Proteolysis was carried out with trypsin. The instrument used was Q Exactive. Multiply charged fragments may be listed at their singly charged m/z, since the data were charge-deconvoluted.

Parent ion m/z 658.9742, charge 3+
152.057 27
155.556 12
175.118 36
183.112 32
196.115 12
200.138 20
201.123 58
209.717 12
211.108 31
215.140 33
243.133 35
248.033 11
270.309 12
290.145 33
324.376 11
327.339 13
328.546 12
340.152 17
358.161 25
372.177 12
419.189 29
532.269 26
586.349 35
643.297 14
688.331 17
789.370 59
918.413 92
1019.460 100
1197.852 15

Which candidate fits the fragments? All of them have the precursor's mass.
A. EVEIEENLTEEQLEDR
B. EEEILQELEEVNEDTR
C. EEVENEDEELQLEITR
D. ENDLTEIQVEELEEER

Best fit: A

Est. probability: 99%
Fragment annotation: y1 at 175.12; y2 at 290.15; y3 at 419.19; y4 at 532.27; y6 at 789.37; y7 at 918.41; y8 at 1019.46; b3 at 358.16; y5-NH3 at 643.30; b2-H2O at 211.11; b3-H2O at 340.15; a2 at 201.12; internal LT at 215.14; internal EI at 243.13; internal EIE at 372.18